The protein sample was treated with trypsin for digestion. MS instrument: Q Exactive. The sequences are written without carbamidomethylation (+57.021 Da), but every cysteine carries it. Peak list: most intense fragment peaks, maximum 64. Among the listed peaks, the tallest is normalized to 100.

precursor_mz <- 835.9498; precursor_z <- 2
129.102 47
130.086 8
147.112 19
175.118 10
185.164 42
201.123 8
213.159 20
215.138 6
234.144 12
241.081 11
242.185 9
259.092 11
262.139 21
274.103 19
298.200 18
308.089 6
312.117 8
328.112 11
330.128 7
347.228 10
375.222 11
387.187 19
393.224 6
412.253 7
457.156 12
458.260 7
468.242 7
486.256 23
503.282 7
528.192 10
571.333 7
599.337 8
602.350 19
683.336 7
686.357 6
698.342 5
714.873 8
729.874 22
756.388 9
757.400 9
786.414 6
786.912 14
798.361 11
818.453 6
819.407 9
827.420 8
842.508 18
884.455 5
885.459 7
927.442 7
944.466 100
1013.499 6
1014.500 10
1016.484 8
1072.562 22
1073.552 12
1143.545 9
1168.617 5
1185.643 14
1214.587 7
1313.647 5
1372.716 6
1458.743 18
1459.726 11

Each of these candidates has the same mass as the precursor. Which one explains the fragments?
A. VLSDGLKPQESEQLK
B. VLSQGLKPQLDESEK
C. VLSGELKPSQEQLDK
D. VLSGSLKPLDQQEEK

C, VLSGELKPSQEQLDK.

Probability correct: 99%
Matched peaks: 129.102 is y1-H2O, 130.086 is y1-NH3, 147.112 is y1, 185.164 is a2, 201.123 is internal LS, 213.159 is b2, 242.185 is internal LK, 262.139 is y2, 274.103 is internal SGE, 375.222 is y3, 387.187 is internal LSGE, 458.260 is a5, 468.242 is b5-H2O, 486.256 is b5, 503.282 is y4, 599.337 is b6, 683.336 is internal PSQEQL, 686.357 is y12++, 729.874 is y13++, 786.414 is y14++, 927.442 is y8-NH3, 944.466 is y8, 1072.562 is y9, 1168.617 is b11, 1185.643 is y10, 1458.743 is y13